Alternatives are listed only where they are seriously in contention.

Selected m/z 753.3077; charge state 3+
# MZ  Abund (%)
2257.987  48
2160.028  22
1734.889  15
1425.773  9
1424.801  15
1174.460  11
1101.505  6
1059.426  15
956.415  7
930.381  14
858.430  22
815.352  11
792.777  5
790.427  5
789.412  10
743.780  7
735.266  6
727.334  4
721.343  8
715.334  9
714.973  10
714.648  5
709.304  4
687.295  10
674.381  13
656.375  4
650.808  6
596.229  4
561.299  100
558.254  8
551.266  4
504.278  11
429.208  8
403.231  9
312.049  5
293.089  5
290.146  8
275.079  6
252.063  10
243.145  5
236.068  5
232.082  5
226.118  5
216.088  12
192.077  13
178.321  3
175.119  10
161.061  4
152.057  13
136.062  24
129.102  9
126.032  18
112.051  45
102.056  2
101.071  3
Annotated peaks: 175.12 [y1]; 290.15 [y2]; 403.23 [y3]; 504.28 [y4]; 561.30 [y5]; 674.38 [y6]; 789.41 [y7]; 956.42 [y8]; 243.15 [b2]; 429.21 [b4]; 558.25 [b5]; 687.30 [b6]; 815.35 [b7]; 930.38 [b8]; 1059.43 [b9]; 1174.46 [b10]; 735.27 [b12²⁺]; 792.78 [b13²⁺]; 656.38 [y6-H2O]; 858.43 [y8-H3PO4]; 551.27 [y10-H3PO4²⁺]; 226.12 [b2-NH3]; 743.78 [b13-H3PO4²⁺]; 101.07 [Q immonium]; 102.06 [E immonium]
Possible identities:
* NKGEEEQDEDQS[Phospho]DIGTLDR: very high
Mods: phosphorylation on S12 | Elemental formula: C85H137N26O44P | Calculated mass: 2256.9020 Da | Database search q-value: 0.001 | Species: Exaiptasia diaphana | Observed mass: 2256.901 Da

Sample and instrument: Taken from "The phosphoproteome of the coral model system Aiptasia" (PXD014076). Organism(s): Exaiptasia diaphana. Urea lysis, FASP trypsin/Lys-C digestion, high pH reversed-phase fractionation, TiO2 phosphopeptide enrichment, nanoLC on C18 with Q Exactive HF (DDA) or Orbitrap Fusion Lumos (DIA). Recorded for this sample: material: whole anemones; extract: TiO2 phosphopeptide enrichment after high pH fractionation. Protein cleavage by trypsin. Note that fragments of known charge are reported as if singly charged.